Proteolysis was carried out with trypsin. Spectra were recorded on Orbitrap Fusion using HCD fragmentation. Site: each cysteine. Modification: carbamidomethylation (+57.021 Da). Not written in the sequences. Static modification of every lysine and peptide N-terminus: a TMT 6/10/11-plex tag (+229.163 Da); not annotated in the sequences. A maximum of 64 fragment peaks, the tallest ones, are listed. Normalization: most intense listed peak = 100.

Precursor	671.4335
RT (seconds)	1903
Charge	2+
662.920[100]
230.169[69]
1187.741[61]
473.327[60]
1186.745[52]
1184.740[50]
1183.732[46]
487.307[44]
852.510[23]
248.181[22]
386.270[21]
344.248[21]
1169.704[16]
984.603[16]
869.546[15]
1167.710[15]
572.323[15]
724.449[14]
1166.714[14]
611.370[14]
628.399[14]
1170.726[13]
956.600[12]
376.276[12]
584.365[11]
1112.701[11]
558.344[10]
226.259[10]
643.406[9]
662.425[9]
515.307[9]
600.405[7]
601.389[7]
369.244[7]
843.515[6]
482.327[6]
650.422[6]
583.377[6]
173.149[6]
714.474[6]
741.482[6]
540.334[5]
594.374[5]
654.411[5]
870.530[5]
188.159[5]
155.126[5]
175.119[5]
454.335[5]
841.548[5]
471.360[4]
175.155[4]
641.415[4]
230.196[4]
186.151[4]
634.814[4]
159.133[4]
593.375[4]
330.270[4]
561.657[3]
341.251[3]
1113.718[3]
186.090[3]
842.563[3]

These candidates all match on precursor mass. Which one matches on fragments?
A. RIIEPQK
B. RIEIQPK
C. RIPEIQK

B: RIEIQPK.

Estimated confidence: almost certain, 99%
Marked peaks: 662.920 is precursor-17^2, 230.169 is whole tag, 473.327 is y2, 852.510 is b5-17, 386.270 is b1, 869.546 is b5, 724.449 is b4-17, 611.370 is b3-17, 628.399 is b3, 956.600 is y6, 376.276 is y1, 584.365 is y3-17, 662.425 is precursor-18^2, 600.405 is a3, 601.389 is y3, 843.515 is y5, 482.327 is b2-17, 583.377 is y3-18, 714.474 is y4, 741.482 is b4, 841.548 is a5, 471.360 is a2